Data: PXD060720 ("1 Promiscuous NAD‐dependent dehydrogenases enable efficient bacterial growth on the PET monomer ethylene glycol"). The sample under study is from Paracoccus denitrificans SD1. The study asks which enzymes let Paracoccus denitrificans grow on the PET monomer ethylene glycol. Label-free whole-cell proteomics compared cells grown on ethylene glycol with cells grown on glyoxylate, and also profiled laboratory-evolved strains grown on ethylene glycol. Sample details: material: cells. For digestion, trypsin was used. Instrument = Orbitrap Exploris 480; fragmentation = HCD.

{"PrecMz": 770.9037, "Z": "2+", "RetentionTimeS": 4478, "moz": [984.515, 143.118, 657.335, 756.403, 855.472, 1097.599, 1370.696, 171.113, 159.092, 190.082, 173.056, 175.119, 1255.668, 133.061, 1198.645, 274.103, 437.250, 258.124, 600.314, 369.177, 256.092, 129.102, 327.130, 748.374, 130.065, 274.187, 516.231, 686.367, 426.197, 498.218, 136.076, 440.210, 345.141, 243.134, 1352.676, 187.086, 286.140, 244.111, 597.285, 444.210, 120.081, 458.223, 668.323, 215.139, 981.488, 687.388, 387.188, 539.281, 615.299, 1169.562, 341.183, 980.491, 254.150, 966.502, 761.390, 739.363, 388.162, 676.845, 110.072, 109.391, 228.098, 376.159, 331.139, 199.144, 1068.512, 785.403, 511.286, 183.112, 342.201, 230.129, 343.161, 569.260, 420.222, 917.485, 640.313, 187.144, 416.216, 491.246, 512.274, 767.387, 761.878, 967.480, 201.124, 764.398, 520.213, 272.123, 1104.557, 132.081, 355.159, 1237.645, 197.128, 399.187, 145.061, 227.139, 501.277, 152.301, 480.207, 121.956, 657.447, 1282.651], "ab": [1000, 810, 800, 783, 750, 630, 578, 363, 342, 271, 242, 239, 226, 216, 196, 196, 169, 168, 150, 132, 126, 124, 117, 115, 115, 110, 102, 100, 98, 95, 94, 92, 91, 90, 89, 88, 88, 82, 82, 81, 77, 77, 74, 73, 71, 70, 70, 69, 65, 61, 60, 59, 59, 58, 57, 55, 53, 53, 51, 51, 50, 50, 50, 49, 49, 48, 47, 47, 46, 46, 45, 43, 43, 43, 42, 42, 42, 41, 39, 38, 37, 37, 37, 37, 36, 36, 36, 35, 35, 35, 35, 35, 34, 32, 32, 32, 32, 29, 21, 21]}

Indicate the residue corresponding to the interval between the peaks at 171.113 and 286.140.
Gap of 115.027 observed, consistent with residue mass 115.027 for asparagine (N) with deamidation.

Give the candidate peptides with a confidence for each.
AVN[+0.9840]GTLEVVGYYVR
Posterior probability: 99%

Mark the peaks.
175.119 is y1, 274.187 is y2, 437.250 is y3, 600.314 is y4, 657.335 is y5, 756.403 is y6, 855.472 is y7, 984.515 is y8, 1097.599 is y9, 1198.645 is y10, 1255.668 is y11, 1370.696 is y12, 171.113 is b2, 286.140 is b3, 343.161 is b4, 444.210 is b5, 785.403 is b8, 1104.557 is b11, 420.222 is y3-NH3, 640.313 is y5-NH3, 966.502 is y8-H2O, 967.480 is y8-NH3, 1352.676 is y12-H2O, 676.845 is y12-H2O++, 426.197 is b5-H2O, 539.281 is b6-H2O, 668.323 is b7-H2O, 767.387 is b8-H2O, 143.118 is a2, 416.216 is a5, 145.061 is internal N[+0.9840]G-CO, 173.056 is internal N[+0.9840]G, 187.144 is internal TL-CO, 197.128 is internal TL-H2O, 199.144 is internal VV, 215.139 is internal TL, 243.134 is internal LE, 256.092 is internal N[+0.9840]GT-H2O, 272.123 is internal VN[+0.9840]G, 274.103 is internal N[+0.9840]GT, 342.201 is internal LEV, 387.188 is internal N[+0.9840]GTL, 136.076 is imm Y

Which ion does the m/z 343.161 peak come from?
The annotation at m/z 343.161 is b4, which stands for the first 4 residues (AVNG), charge 1+.

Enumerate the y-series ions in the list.
y1, y2, y3, y4, y5, y6, y7, y8, y9, y10, y11 and y12.